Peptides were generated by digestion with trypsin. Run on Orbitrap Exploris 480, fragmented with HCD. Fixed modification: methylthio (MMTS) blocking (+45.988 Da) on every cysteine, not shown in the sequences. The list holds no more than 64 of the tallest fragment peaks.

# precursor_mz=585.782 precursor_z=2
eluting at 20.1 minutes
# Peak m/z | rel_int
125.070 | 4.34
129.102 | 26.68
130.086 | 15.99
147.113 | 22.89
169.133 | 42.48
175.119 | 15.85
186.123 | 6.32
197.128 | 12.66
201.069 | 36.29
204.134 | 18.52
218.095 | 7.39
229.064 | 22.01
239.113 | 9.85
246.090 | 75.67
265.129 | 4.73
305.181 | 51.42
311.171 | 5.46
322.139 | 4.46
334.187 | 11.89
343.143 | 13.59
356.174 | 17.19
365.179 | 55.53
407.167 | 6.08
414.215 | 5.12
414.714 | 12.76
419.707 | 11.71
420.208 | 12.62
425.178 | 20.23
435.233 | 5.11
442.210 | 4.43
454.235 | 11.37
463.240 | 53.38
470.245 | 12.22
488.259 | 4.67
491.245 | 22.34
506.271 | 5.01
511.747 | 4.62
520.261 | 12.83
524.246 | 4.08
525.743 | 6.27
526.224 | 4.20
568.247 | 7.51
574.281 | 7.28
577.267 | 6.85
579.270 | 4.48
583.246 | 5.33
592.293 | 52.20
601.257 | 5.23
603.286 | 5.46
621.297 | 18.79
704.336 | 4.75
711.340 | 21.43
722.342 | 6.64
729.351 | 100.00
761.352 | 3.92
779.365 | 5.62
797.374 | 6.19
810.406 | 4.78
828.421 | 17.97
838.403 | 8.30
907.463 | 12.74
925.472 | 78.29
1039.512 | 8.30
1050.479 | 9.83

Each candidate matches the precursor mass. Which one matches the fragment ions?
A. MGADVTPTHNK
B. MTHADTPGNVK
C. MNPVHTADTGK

Select C (MNPVHTADTGK). Totals of matched b and y ions: 3 for A, 3 for B and 18 for C.

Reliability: secure
Marked peaks:
729.35: y7
925.47: y9
246.09: b2
365.18: y7++
463.24: y9++
592.29: y6
305.18: y3
169.13: PV-CO internal
129.10: y1-H2O
147.11: y1
491.25: y5
229.06: b2-NH3
711.34: y7-H2O
425.18: HTAD internal
621.30: PVHTAD internal
204.13: y2
828.42: y8
356.17: y7-H2O++
130.09: y1-NH3
343.14: b3
520.26: y10++
414.71: y8++
907.46: y9-H2O
197.13: PV internal
420.21: y4
334.19: PVH internal
454.24: y9-H2O++
239.11: HT internal
1039.51: y10
218.10: a2
574.28: y6-H2O
577.27: p-NH3++
186.12: y2-H2O
311.17: NPV internal
414.22: a4
435.23: PVHT internal
506.27: PVHTA internal
810.41: y8-H2O
511.75: y10-NH3++
579.27: b5
442.21: b4